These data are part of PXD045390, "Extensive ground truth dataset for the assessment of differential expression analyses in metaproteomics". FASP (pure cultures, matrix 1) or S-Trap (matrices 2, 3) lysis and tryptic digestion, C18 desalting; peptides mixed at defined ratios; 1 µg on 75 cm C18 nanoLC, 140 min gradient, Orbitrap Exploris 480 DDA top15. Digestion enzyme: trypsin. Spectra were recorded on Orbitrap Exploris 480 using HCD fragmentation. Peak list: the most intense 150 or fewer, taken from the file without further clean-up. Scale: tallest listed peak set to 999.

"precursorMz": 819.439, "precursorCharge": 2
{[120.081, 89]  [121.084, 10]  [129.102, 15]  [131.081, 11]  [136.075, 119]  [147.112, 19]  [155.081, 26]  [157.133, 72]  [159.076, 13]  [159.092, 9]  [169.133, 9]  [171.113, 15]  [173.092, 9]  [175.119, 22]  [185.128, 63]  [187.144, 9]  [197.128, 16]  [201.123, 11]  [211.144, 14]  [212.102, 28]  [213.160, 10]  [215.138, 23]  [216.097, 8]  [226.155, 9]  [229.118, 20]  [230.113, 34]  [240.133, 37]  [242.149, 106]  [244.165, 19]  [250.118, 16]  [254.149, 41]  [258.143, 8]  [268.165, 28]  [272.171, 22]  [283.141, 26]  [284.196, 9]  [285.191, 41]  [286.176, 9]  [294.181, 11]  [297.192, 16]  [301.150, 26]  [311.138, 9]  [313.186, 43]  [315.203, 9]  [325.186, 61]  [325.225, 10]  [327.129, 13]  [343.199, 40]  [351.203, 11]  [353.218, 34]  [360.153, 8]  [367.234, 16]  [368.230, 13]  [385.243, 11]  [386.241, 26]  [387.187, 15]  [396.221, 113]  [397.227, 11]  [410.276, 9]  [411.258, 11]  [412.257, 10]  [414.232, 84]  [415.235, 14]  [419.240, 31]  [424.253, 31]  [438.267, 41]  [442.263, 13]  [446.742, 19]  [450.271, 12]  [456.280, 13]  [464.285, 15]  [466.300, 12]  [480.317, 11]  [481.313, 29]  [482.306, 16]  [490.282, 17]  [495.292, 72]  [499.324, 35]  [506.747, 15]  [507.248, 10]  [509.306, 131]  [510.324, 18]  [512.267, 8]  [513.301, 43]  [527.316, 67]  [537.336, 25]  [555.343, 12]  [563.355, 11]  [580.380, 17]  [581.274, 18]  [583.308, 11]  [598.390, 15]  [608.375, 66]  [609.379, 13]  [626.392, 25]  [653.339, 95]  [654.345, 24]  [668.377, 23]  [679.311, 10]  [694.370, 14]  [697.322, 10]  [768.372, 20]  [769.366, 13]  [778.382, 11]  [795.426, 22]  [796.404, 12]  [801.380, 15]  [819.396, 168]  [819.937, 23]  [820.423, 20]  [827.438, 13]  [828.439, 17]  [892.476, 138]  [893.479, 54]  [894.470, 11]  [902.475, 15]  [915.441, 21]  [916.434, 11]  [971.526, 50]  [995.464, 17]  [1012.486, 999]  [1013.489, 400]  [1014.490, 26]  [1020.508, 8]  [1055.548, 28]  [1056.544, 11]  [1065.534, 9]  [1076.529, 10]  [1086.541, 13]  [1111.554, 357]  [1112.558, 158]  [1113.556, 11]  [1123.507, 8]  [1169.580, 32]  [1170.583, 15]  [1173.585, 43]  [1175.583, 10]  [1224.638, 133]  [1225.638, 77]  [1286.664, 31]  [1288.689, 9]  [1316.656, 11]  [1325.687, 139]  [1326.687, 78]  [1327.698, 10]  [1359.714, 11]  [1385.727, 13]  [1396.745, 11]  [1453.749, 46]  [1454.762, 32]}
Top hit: ALGATIVPFDYAPFR (confidence 0.99)
Formula: C79H116N18O20
Monoisotopic mass: 1636.8613 Da
Neutral mass: 1636.863 Da
Peak identities: 120.081 -> immonium F; 121.084 -> immonium F isotope; 136.075 -> immonium Y; 155.081 -> AT-H2O internal; 157.133 -> a2; 169.133 -> VP-CO internal; 171.113 -> LG internal; 173.092 -> AT internal; 175.119 -> y1; 185.128 -> b2; 187.144 -> TI-CO internal; 197.128 -> VP internal; 212.102 -> GAT-H2O internal; 213.160 -> IV internal; 215.138 -> TI internal; 230.113 -> GAT internal; 242.149 -> b3; 268.165 -> ATI-H2O internal; 285.191 -> a4; 286.176 -> ATI internal; 313.186 -> b4; 343.199 -> LGAT internal; 360.153 -> PFD internal; 385.243 -> ATIV internal; 386.241 -> a5; 396.221 -> b5-H2O; 397.227 -> b5-H2O isotope; 411.258 -> TIVP internal; 414.232 -> b5; 415.235 -> b5 isotope; 419.240 -> y3; 499.324 -> a6; 506.747 -> y8++; 507.248 -> y8++ isotope; 509.306 -> b6-H2O; 527.316 -> b6; 598.390 -> a7; 608.375 -> b7-H2O; 609.379 -> b7-H2O isotope; 626.392 -> b7; 653.339 -> y5; 654.345 -> y5 isotope; 768.372 -> y6; 915.441 -> y7; 995.464 -> y8-NH3; 1012.486 -> y8; 1013.489 -> y8 isotope; 1014.490 -> y8 2nd isotope; 1111.554 -> y9; 1112.558 -> y9 isotope; 1113.556 -> y9 2nd isotope; 1224.638 -> y10; 1225.638 -> y10 isotope; 1325.687 -> y11; 1326.687 -> y11 isotope; 1327.698 -> y11 2nd isotope; 1453.749 -> y13; 1454.762 -> y13 isotope
Probably mixed in: GTVEYFVENTFNYPTLAEAYK (3+), giving 147.112 -> y1; 159.076 -> b2; 258.143 -> b3; 387.187 -> b4; 697.322 -> b6; 795.426 -> y7; 892.476 -> y8; 1169.580 -> y10; 1316.656 -> y11